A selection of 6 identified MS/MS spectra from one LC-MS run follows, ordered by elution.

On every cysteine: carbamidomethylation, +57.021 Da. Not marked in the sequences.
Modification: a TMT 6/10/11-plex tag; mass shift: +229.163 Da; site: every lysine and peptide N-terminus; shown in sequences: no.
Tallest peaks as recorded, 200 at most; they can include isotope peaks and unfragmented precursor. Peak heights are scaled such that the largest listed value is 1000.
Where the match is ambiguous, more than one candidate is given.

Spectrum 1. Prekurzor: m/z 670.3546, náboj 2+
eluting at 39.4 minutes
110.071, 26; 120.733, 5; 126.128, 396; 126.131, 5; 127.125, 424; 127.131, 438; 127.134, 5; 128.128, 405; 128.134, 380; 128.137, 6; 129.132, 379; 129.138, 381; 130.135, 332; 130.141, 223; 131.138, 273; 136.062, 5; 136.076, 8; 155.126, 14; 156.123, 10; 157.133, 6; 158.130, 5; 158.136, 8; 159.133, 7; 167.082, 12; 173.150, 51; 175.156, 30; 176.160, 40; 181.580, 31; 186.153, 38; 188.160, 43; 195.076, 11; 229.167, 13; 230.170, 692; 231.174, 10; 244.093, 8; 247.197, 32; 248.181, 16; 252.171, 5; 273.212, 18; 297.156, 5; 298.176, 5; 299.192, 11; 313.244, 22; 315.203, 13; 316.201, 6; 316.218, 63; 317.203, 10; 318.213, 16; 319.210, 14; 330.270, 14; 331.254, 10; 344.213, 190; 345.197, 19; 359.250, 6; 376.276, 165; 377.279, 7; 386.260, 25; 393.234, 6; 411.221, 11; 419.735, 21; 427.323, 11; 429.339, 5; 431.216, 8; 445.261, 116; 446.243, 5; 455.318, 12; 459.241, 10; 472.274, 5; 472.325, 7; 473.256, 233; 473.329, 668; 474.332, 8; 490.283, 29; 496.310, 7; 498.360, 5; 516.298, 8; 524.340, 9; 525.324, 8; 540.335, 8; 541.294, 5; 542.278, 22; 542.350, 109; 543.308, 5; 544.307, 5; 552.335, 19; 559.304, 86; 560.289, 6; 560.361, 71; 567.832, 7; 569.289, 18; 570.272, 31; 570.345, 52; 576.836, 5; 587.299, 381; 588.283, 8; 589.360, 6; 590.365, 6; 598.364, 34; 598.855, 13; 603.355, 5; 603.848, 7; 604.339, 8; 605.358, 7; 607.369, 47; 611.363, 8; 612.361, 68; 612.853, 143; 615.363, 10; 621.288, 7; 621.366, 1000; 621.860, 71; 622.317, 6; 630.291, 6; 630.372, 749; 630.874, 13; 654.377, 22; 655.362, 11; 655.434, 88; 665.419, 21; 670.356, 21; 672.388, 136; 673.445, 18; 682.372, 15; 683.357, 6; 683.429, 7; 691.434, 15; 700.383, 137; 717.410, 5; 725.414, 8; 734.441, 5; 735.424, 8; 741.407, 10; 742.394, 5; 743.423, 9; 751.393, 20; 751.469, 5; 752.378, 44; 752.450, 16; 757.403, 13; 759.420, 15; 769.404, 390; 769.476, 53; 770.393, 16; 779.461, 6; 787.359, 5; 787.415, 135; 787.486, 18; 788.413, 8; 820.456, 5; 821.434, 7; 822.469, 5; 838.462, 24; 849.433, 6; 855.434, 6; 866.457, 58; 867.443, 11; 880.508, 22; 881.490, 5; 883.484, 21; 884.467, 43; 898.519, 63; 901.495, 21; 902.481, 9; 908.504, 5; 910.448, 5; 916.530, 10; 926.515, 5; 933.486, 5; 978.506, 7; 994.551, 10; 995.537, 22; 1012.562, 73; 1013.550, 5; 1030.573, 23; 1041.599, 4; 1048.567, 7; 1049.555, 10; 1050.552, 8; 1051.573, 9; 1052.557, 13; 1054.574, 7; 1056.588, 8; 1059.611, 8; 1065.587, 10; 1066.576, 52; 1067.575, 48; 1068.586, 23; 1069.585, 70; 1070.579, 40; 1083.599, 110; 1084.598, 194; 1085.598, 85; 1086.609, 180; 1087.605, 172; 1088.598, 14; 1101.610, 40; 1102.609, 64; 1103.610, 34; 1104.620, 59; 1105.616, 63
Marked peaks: reporter ion (126.128), reporter ion (126.131), reporter ion (127.125), reporter ion (127.131), reporter ion (127.134), reporter ion (128.128), reporter ion (128.134), reporter ion (128.137), reporter ion (129.132), reporter ion (129.138), reporter ion (130.135), reporter ion (130.141), reporter ion (131.138), cleaved tag (230.170), cleaved tag+i (231.174), int. EN (244.093), a1 (316.218), b1 (344.213), y1-NH3 (359.250), y1 (376.276), y1+i (377.279), a2 (445.261), y2-H2O (455.318), b2 (473.256), y2 (473.329), y2+i (474.332), y3-H3PO4 (542.350), a3 (559.304), b3-H2O (569.289), b3-NH3 (570.272), b3 (587.299), precursor-H3PO4^2 (621.366), y3-H2O (622.317), y4-H3PO4 (655.434), precursor^2 (670.356), a4 (672.388), b4-H2O (682.372), b4-NH3 (683.357), b4 (700.383), b5-H3PO4 (769.404), y5-H3PO4 (769.476), b6-H3PO4 (866.457), y6-H3PO4 (898.519)
Interpretation: NENIS[+79.9663]PK
Probability correct: 99%
Not ruled out: none
Mods: phosphorylation on S5; Monoisotopic mass: 1338.6950 Da; Intensity explained: 66%; Taxon: Plasmodium falciparum; Observed mass: 1338.695 Da; Order taken from the database: none

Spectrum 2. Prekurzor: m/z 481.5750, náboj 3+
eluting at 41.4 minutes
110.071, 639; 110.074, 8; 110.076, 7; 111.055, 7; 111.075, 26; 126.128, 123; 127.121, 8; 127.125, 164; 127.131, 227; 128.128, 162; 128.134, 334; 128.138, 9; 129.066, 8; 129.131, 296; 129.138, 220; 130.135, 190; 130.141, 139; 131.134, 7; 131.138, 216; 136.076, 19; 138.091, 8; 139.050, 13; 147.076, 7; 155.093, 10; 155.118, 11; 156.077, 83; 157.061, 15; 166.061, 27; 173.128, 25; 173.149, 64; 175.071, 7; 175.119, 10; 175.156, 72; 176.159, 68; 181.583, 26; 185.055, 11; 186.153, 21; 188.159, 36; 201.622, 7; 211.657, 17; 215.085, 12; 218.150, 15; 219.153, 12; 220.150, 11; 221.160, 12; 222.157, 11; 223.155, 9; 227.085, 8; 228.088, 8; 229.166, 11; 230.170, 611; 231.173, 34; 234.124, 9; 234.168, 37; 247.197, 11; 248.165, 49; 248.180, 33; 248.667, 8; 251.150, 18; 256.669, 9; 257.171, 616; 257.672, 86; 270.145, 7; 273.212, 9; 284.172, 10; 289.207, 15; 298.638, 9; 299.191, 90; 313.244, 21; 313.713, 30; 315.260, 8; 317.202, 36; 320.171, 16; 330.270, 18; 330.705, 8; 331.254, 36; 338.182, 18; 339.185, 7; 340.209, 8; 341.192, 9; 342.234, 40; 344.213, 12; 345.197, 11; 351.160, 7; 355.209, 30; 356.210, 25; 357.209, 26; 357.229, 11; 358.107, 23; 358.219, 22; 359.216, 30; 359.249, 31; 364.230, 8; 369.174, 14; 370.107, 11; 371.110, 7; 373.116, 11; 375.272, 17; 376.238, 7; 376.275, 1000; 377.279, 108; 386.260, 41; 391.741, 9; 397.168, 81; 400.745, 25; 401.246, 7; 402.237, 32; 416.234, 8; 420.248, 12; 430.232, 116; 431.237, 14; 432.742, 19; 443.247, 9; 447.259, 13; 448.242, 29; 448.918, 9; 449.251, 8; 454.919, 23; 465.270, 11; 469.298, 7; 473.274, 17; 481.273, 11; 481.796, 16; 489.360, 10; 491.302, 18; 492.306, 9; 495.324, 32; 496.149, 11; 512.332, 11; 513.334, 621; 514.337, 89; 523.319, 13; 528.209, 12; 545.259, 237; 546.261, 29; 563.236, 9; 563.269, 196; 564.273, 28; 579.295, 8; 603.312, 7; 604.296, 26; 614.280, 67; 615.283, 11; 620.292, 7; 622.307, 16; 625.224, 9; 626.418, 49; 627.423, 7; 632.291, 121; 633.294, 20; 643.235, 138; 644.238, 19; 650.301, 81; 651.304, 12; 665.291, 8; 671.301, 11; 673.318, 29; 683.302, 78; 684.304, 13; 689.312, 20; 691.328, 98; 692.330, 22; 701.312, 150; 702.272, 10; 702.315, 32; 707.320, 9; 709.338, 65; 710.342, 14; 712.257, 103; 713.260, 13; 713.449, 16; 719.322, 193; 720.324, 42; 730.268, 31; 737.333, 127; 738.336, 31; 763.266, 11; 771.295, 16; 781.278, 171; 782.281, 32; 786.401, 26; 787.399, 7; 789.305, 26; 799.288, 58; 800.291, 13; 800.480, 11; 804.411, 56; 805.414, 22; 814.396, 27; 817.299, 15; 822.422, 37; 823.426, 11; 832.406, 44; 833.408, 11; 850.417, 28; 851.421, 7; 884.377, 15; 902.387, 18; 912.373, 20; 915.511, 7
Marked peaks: Imm-H (110.071), reporter ion (126.128), reporter ion (127.121), reporter ion (127.125), reporter ion (127.131), reporter ion (128.128), reporter ion (128.134), reporter ion (128.138), reporter ion (129.131), reporter ion (129.138), reporter ion (130.135), reporter ion (130.141), reporter ion (131.134), reporter ion (131.138), int. SS-CO (147.076), int. SS-H2O (157.061), int. SS (175.071), int. IH-CO (223.155), cleaved tag (230.170), cleaved tag+i (231.173), int. IH (251.150), y2^2 (257.171), y2^2+i (257.672), y3^2 (313.713), int. SIH-H2O (320.171), int. SIH (338.182), int. SIH+i (339.185), y4^2 (357.229), y1-NH3 (359.249), a1 (369.174), y1 (376.275), y1+i (377.279), y5-H2O^2 (391.741), b1 (397.168), y5^2 (400.745), y5^2+i (401.246), b2-H3PO4 (430.232), b2-H3PO4+i (431.237), precursor-H3PO4^3 (448.918), precursor-H3PO4^3+i (449.251), y2-H2O (495.324), y2 (513.334), y2+i (514.337), b2 (528.209), b3-H3PO4 (545.259), b3-H3PO4+i (546.261), b3-H2O (625.224), y3 (626.418), y3+i (627.423), b4-H3PO4 (632.291), b4-H3PO4+i (633.294), b3 (643.235), b3+i (644.238), a4 (702.272), b4-H2O (712.257), b4-H2O+i (713.260), y4 (713.449), b5-H3PO4 (719.322), b5-H3PO4+i (720.324), b4 (730.268), a5 (789.305), b5-H2O (799.288), b5-H2O+i (800.291), y5 (800.480), b5 (817.299), b6-H3PO4 (832.406), b6-H3PO4+i (833.408), b6-H2O (912.373), y6 (915.511)
Interpretation: S[+79.9663]MDSSIHK
Probability correct: 99%
Not ruled out: none
Mods: phosphorylation on S1; Monoisotopic mass: 1441.7042 Da; Intensity explained: 69%; Taxon: Plasmodium falciparum; Observed mass: 1441.703 Da; Order taken from the database: none

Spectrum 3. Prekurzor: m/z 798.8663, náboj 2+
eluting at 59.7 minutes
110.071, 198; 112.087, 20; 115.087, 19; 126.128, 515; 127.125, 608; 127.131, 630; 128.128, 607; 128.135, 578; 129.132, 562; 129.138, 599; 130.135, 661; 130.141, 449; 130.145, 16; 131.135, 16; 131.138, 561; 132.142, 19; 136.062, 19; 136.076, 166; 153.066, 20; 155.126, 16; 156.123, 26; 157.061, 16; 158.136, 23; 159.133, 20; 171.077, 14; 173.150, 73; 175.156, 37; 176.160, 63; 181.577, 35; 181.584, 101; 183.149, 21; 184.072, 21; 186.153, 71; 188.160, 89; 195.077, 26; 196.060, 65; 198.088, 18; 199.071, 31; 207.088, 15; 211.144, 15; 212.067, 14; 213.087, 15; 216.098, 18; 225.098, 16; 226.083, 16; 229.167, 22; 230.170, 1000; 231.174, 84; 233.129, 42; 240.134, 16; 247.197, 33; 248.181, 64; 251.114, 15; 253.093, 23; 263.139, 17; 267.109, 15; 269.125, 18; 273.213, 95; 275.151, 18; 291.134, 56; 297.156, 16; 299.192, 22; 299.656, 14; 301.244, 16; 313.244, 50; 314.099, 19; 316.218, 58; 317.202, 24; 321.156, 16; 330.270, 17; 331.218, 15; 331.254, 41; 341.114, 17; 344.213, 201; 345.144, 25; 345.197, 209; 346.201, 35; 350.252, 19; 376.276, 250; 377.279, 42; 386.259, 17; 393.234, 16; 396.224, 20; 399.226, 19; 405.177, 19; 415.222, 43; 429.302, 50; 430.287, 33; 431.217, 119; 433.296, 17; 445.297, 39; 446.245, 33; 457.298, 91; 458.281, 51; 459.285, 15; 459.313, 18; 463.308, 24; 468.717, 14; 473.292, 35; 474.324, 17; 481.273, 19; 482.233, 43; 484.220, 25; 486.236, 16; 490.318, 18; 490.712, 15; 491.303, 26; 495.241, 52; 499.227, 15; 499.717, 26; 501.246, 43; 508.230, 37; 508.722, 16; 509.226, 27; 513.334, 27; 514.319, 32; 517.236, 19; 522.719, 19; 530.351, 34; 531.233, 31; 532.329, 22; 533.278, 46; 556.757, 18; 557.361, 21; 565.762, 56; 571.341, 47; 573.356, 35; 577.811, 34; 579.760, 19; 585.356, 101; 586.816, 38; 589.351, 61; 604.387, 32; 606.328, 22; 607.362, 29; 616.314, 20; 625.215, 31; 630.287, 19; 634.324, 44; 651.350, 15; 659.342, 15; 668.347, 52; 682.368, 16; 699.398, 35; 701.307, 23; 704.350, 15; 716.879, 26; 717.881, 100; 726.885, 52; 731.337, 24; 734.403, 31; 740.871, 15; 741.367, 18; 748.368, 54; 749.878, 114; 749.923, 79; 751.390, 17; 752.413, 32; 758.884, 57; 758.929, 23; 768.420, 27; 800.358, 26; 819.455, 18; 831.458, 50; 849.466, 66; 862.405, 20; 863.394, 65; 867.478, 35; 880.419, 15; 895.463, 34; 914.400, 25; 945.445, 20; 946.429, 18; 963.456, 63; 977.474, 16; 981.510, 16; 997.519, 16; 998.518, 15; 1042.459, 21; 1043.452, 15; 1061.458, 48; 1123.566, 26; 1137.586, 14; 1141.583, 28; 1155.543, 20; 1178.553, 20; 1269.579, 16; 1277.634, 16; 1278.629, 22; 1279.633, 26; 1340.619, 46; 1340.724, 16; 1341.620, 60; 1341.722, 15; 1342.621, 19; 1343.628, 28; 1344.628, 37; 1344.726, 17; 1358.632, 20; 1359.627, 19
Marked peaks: Imm-R-NH3 (112.087), reporter ion (126.128), reporter ion (127.125), reporter ion (127.131), reporter ion (128.128), reporter ion (128.135), reporter ion (129.132), reporter ion (129.138), reporter ion (130.135), reporter ion (130.141), reporter ion (130.145), reporter ion (131.135), reporter ion (131.138), reporter ion+i (132.142), Imm-Y (136.076), cleaved tag (230.170), cleaved tag+i (231.174), a1 (316.218), b1 (344.213), y2 (345.144), a2 (429.302), b2 (457.298), y3-NH3 (484.220), y3 (501.246), a3 (557.361), b8-H3PO4^2 (577.811), b3 (585.356), y4 (630.287), b9-H3PO4^2 (659.342), b4-NH3 (682.368), b4 (699.398), y5 (731.337), precursor-H3PO4^2 (749.878), b5-H3PO4 (768.420), y7-H3PO4 (914.400), y8-H3PO4 (1042.459), y9-H3PO4 (1155.543)
Interpretation: NIQNS[+79.9663]TERYY
Probability correct: 98%
Not ruled out: none
Mods: phosphorylation on S5; Monoisotopic mass: 1595.7184 Da; Intensity explained: 59%; Taxon: Plasmodium falciparum; Observed mass: 1595.718 Da; Order taken from the database: none

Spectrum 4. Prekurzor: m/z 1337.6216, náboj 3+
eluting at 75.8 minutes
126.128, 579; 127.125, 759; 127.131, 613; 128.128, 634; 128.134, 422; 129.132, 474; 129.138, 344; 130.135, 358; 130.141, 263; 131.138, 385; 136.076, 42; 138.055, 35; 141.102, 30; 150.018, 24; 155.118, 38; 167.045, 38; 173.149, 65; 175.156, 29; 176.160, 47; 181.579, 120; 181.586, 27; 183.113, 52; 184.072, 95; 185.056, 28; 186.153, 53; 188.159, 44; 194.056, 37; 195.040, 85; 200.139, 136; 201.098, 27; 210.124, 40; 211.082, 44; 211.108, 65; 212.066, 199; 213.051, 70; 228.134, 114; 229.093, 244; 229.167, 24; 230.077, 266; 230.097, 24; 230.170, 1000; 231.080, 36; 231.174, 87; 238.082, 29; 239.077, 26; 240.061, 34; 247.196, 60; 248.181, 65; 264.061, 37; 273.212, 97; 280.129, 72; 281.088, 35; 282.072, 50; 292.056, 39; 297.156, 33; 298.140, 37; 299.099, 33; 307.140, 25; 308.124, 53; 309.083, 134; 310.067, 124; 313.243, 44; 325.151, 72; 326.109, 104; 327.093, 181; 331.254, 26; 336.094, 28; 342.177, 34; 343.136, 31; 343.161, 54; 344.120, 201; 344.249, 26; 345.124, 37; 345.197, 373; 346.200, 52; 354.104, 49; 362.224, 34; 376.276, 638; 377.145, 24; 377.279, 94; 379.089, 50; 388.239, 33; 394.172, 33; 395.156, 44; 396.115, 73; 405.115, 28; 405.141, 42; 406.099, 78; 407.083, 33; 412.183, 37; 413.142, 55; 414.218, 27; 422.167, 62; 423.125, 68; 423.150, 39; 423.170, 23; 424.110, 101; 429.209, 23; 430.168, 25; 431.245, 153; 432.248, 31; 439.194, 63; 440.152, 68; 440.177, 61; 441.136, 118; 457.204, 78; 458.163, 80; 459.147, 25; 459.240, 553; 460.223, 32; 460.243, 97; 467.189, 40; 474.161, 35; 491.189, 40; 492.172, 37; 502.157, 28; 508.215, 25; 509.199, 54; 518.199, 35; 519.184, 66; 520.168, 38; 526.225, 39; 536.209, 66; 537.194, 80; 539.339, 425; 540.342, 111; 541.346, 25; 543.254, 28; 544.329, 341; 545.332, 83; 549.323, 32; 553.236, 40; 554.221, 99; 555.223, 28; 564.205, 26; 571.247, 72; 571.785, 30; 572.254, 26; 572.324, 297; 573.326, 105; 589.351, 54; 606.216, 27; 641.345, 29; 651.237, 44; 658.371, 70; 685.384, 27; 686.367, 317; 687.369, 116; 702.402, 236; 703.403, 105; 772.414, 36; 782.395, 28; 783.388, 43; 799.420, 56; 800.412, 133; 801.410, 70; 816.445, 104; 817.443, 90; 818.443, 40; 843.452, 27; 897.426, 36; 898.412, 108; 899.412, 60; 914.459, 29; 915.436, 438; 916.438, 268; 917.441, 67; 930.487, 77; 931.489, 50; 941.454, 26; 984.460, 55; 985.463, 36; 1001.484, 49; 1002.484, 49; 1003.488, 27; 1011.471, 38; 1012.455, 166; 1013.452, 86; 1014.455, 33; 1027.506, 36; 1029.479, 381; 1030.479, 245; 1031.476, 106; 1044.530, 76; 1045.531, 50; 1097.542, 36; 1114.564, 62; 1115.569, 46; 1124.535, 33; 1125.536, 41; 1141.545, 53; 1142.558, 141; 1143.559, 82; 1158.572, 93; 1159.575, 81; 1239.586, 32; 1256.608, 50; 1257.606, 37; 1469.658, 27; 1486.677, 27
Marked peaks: reporter ion (126.128), reporter ion (127.125), reporter ion (127.131), reporter ion (128.128), reporter ion (128.134), reporter ion (129.132), reporter ion (129.138), reporter ion (130.135), reporter ion (130.141), reporter ion (131.138), Imm-Y (136.076), int. NI-CO (200.139), int. NN-CO (201.098), int. NI (228.134), int. NN (229.093), int. ND (230.077), int. NN+i (230.097), cleaved tag (230.170), int. ND+i (231.080), cleaved tag+i (231.174), int. NIN (342.177), int. NNN (343.136), int. DNI (343.161), int. NND (344.120), int. NND+i (345.124), b1 (345.197), b1+i (346.200), y1 (376.276), y1+i (377.279), a2 (431.245), a2+i (432.248), int. INND (457.204), int. NNDN (458.163), b2 (459.240), b2+i (460.243), y2 (539.339), y2+i (540.342), y2+2i (541.346), a3 (544.329), a3+i (545.332), int. NNYY (555.223), b3 (572.324), b3+i (573.326), a4 (658.371), b4 (686.367), b4+i (687.369), y3 (702.402), y3+i (703.403), a5 (772.414), b5-H2O (782.395), b5-NH3 (783.388), y4-NH3 (799.420), b5 (800.412), b5+i (801.410), y4 (816.445), y4+i (817.443), y4+2i (818.443), b6-H2O (897.426), b6-NH3 (898.412), b6-NH3+i (899.412), b6 (915.436), b6+i (916.438), b6+2i (917.441), y5 (930.487), y5+i (931.489), a7 (1001.484), a7+i (1002.484), a7+2i (1003.488), b7-H2O (1011.471), b7-NH3 (1012.455), b7-NH3+i (1013.452), b7-NH3+2i (1014.455), y6-NH3 (1027.506), b7 (1029.479), b7+i (1030.479), b7+2i (1031.476), y6 (1044.530), y6+i (1045.531), a8 (1114.564), a8+i (1115.569), b8-NH3 (1125.536), y7-NH3 (1141.545), b8 (1142.558), b8+i (1143.559), y7 (1158.572), y7+i (1159.575), b9-NH3 (1239.586), b9 (1256.608), b9+i (1257.606)
Interpretation: DNINNDNINNDNINNDNINNDNINNNNYYK
Probability correct: 99%
Not ruled out: none
Mods: only the fixed ones; Monoisotopic mass: 4009.8429 Da; Intensity explained: 74%; Taxon: Plasmodium falciparum; Observed mass: 4009.843 Da; Order taken from the database: N10-I23

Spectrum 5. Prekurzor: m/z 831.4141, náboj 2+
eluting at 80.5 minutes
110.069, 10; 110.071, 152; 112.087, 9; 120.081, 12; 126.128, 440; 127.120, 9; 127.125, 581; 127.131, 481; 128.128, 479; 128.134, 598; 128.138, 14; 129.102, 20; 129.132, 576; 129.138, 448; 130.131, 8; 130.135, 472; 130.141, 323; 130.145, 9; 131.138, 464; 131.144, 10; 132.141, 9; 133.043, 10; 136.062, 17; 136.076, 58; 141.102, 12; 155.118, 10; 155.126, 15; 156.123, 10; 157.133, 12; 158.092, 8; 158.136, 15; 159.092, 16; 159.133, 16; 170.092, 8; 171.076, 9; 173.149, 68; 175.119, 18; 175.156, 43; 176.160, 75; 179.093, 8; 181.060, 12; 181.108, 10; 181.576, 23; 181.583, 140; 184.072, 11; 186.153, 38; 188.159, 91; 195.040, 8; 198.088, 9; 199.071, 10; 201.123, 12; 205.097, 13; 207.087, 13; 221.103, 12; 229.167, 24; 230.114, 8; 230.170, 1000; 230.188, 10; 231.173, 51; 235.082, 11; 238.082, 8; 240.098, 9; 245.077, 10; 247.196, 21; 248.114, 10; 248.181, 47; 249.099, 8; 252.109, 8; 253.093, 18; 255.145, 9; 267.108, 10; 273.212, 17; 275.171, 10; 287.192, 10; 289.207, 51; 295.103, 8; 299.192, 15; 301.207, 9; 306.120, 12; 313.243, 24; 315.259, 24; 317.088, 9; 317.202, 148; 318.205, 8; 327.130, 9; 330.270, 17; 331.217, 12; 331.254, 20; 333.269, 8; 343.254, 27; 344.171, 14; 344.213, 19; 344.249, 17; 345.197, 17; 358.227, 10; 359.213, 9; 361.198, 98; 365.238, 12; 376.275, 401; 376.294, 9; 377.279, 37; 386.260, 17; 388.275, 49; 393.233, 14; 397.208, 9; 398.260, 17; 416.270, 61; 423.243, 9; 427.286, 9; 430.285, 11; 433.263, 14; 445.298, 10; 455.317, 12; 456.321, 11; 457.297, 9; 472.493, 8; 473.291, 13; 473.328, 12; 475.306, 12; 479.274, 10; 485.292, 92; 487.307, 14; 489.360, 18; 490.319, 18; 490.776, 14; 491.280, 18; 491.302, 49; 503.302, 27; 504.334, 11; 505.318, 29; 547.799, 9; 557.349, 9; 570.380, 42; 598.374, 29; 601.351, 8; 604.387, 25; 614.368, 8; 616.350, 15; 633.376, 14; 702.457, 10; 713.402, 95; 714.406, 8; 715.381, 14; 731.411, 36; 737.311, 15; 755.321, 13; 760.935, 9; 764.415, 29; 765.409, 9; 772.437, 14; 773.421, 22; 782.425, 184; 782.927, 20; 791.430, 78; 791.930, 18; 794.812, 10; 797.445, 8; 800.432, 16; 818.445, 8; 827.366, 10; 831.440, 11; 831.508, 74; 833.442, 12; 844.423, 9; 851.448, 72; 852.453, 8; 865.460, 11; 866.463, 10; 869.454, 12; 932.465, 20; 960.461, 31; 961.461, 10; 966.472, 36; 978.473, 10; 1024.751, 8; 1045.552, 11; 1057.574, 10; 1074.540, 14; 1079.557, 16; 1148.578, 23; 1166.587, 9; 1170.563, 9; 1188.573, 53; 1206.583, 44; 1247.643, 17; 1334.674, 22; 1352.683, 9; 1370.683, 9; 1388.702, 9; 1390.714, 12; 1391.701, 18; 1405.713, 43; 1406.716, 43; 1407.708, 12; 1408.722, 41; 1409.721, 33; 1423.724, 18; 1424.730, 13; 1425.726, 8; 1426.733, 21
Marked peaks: reporter ion (126.128), reporter ion (127.120), reporter ion (127.125), reporter ion (127.131), reporter ion (128.128), reporter ion (128.134), reporter ion (128.138), reporter ion (129.132), reporter ion (129.138), reporter ion (130.131), reporter ion (130.135), reporter ion (130.141), reporter ion (130.145), reporter ion (131.138), reporter ion (131.144), reporter ion+i (132.141), Imm-C(cam) (133.043), cleaved tag (230.170), cleaved tag+i (231.173), a1 (289.207), b1 (317.202), b1+i (318.205), y1 (376.275), y1+i (377.279), a2 (388.275), b2-H2O (398.260), b2 (416.270), y2-H2O (473.291), b3-H3PO4 (485.292), y2 (491.302), b4-H3PO4 (598.374), y3 (604.387), b5-H3PO4 (713.402), b5-H3PO4+i (714.406), y4 (764.415), precursor-H3PO4^2 (782.425), precursor-H3PO4^2+i (782.927), b6-H3PO4 (800.432), y5-H2O (833.442), y5 (851.448), y5+i (852.453), b7-H3PO4 (960.461), b7-H3PO4+i (961.461), y6 (966.472), y7 (1079.557), y8-H3PO4 (1148.578), b9-H3PO4 (1188.573), y9-H3PO4 (1247.643)
Interpretation: SVS[+79.9663]IDSCIDK
Probability correct: 99%
Not ruled out: none
Mods: phosphorylation on S3; Monoisotopic mass: 1660.8149 Da; Intensity explained: 72%; Taxon: Plasmodium falciparum; Observed mass: 1660.814 Da; Order taken from the database: none

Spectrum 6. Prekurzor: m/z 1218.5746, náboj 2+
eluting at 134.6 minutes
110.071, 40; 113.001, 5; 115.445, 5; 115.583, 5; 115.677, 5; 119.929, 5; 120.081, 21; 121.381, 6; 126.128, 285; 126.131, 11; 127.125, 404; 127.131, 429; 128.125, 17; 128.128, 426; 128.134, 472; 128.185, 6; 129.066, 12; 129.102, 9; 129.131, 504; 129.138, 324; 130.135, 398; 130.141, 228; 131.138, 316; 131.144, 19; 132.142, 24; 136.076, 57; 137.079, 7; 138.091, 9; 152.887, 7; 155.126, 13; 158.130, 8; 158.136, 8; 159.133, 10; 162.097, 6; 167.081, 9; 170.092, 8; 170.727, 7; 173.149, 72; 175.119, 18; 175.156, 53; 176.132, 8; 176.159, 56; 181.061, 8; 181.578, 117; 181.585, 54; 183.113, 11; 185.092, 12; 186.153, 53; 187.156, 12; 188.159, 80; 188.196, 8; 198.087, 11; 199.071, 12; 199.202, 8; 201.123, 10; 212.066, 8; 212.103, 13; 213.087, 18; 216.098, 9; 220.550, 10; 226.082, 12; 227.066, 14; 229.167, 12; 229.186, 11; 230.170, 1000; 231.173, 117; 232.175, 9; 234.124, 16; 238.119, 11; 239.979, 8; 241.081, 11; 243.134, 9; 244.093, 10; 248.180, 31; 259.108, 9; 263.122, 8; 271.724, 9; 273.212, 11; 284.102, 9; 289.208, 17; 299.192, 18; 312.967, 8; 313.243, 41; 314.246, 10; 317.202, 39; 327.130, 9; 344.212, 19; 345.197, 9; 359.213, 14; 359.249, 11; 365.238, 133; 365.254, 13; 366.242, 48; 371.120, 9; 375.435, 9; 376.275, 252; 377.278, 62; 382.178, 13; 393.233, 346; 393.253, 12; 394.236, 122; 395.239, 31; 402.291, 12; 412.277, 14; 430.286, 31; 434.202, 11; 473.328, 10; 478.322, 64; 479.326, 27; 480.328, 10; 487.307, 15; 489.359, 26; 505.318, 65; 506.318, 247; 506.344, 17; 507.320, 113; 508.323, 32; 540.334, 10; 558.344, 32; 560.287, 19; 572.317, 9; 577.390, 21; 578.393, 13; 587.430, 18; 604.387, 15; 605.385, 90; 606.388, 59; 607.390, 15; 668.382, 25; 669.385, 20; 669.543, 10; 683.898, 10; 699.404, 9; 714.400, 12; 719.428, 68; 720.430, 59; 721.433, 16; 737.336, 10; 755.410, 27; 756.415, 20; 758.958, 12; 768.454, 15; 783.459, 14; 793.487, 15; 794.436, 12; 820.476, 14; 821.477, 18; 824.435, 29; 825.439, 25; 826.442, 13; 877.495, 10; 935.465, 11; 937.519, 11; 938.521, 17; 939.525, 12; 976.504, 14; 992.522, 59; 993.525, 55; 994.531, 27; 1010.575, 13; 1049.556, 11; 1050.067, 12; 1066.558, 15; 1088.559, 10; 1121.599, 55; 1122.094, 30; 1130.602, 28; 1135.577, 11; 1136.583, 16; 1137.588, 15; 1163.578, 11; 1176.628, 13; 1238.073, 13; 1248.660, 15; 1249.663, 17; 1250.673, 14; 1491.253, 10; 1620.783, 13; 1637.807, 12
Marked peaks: reporter ion (126.128), reporter ion (126.131), reporter ion (127.125), reporter ion (127.131), reporter ion (128.125), reporter ion (128.128), reporter ion (128.134), reporter ion (129.131), reporter ion (129.138), reporter ion (130.135), reporter ion (130.141), reporter ion (131.138), reporter ion (131.144), reporter ion+i (132.142), Imm-Y (136.076), Imm-Y+i (137.079), cleaved tag (230.170), cleaved tag+i (231.173), cleaved tag+2i (232.175), y1-NH3 (359.249), a1 (365.238), a1+i (366.242), y1 (376.275), y1+i (377.278), b1 (393.233), b1+i (394.236), b1+2i (395.239), a2 (478.322), a2+i (479.326), a2+2i (480.328), y2-H2O (487.307), y2 (505.318), b2 (506.318), b2+i (507.320), b2+2i (508.323), a3 (577.390), a3+i (578.393), b3 (605.385), b3+i (606.388), b3+2i (607.390), y3 (668.382), y3+i (669.385), b4 (719.428), b4+i (720.430), b4+2i (721.433), y4 (755.410), y4+i (756.415), b5 (820.476), y5-H3PO4 (824.435), y5-H3PO4+i (825.439), y5-H3PO4+2i (826.442), b6 (877.495), y6-H3PO4 (937.519), b7 (992.522), b7+i (993.525), b7+2i (994.531), y7-H3PO4 (1066.558)
Interpretation: YIVNTGDIS[+79.9663]ELS[+79.9663]SYEK
Probability correct: 95%
Not ruled out: YIVNTGDIS[+79.9663]ELSS[+79.9663]YEK (confidence 5%)
The fragments leave the site open.
Mods: phosphorylation on S9 and phosphorylation on S12; Monoisotopic mass: 2435.1316 Da; Intensity explained: 78%; Taxon: Plasmodium falciparum; Observed mass: 2435.135 Da; Order taken from the database: I8-S12

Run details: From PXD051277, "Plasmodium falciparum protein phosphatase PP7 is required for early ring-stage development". Sample: Plasmodium falciparum 3D7. Experimental condition: strain: 3D7 DiCre PP7-HA:loxP; material: schizonts (saponin-lysed parasite pellet); medium: RPMI 1640 with Albumax II in human erythrocytes; extract: SMOAC phosphopeptide enrichment, basic reversed-phase fractionation; tmt channels: vehicle (DMSO) vs rapamycin-induced PP7 disruption, 5 each; fraction: fraction 4. Enzyme used for proteolysis: trypsin. The instrument in this experiment was Orbitrap Eclipse; ions were fragmented by HCD.